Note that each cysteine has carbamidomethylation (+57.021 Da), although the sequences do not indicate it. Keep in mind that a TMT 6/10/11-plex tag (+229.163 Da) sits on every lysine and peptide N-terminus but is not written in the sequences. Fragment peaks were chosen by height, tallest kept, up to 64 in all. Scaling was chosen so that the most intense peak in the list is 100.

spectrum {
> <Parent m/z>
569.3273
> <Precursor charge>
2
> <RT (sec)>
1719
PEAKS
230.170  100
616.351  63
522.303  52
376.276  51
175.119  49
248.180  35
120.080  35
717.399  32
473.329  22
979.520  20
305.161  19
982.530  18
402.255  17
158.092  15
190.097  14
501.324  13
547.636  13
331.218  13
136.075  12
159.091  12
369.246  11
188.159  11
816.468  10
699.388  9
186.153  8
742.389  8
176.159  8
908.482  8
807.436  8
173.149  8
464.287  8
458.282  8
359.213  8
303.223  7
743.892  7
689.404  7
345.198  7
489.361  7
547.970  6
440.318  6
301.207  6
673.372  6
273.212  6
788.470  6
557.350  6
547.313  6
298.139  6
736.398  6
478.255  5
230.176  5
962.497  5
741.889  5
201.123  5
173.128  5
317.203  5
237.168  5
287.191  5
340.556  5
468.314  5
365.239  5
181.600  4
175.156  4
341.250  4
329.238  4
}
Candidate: TAVDTVFR
Confidence: 0.99
Alternative assignments: none
PTMs: only the fixed ones
Precursor mass error: +0.7 ppm
Share of listed intensity explained: 56%
Bond coverage: 7 of 7
Residues the ladder does not order: none
Marked peaks: immonium F = 120.080; y1-NH3 = 158.092; int(TV-CO) = 173.128; y1 = 175.119; int(TV) = 201.123; tag ion = 230.170; a1 = 303.223; y2-NH3 = 305.161; b1 = 331.218; b2 = 402.255; a3 = 473.329; b3 = 501.324; y4 = 522.303; b4 = 616.351; a5 = 689.404; b5-H2O = 699.388; b5 = 717.399; y6 = 736.398; a6 = 788.470; y7 = 807.436; b6 = 816.468

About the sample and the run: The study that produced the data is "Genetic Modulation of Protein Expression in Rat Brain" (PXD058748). Sample from Rattus norvegicus. The sample: material: whole brain. Digestion of the proteins employed trypsin. Run on Orbitrap Fusion, fragmented with HCD.